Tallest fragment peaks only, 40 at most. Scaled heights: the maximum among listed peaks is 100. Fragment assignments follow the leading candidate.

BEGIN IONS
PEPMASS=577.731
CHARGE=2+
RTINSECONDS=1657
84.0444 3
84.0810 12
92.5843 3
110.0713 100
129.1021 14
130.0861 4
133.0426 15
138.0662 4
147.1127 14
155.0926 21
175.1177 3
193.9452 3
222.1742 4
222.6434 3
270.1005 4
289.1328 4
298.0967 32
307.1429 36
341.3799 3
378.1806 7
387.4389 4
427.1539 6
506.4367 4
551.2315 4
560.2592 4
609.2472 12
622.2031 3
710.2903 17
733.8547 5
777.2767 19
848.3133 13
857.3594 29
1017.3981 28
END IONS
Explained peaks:
y1 +K	147.11
y2 +C[+57.0215]	307.14
y3 +A	378.18
y5 +C[+57.0215]A	609.25
y6 +T	710.29
y7 +F	857.36
y8 +C[+57.0215]	1017.40
b2 +HC[+57.0215]	298.10
b6	777.28
b7 +A	848.31
y1-H2O	129.10
y1-NH3	130.09
y2-H2O	289.13
b3-H2O	427.15
a2	270.10
K-NH3 immonium	84.08
H immonium	110.07
C(cam) immonium	133.04
Candidate: HC[+57.0215]FTC[+57.0215]AAC[+57.0215]K
Confidence: 0.99
Mods: carbamidomethylation on C2, carbamidomethylation on C5 and carbamidomethylation on C8
Theoretical neutral mass: 1153.4467 Da
Share of listed intensity explained: 84%
Backbone bonds with an ion: 7 of 8
Precursor neutral mass: 1153.447 Da

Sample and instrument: The sample material stems from Homo sapiens. Peptide fragmentation: HCD.